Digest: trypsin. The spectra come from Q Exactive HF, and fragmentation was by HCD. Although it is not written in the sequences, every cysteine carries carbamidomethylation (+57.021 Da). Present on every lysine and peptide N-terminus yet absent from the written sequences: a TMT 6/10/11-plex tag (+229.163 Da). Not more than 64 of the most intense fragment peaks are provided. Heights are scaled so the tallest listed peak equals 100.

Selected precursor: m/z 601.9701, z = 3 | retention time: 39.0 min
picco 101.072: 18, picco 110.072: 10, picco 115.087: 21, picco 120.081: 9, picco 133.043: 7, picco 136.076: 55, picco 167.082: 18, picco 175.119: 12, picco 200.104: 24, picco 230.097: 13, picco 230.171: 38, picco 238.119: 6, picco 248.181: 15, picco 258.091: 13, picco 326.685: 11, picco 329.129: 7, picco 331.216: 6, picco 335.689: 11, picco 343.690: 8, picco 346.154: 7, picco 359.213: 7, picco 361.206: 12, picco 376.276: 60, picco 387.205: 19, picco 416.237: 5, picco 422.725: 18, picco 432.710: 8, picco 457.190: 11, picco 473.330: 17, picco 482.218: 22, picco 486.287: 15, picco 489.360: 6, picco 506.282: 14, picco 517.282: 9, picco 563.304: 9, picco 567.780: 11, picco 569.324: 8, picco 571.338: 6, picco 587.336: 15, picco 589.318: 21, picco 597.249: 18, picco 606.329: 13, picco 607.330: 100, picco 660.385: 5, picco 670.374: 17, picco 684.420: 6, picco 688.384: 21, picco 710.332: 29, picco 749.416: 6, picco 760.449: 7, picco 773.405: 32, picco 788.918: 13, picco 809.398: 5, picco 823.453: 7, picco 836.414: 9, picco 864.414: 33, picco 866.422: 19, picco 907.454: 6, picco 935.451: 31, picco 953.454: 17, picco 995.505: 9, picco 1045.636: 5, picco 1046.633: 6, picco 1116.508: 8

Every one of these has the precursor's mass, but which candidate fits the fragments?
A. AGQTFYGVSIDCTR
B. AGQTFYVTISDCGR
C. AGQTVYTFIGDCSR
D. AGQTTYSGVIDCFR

Result: D, AGQTTYSGVIDCFR. b and y ions with a match: 3 for A, 3 for B, 3 for C and 12 for D.

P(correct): 99%
Peak identities: 101.072 imm Q, 120.081 imm F, 133.043 imm C(cam), 136.076 imm Y, 175.119 y1, 230.171 intact tag, 482.218 y3, 486.287 b3, 569.324 b4-H2O, 587.336 b4, 597.249 y4, 660.385 a5, 670.374 b5-H2O, 688.384 b5, 710.332 y5, 809.398 y6, 866.422 y7, 935.451 y8-H2O, 953.454 y8, 995.505 b8, 1116.508 y9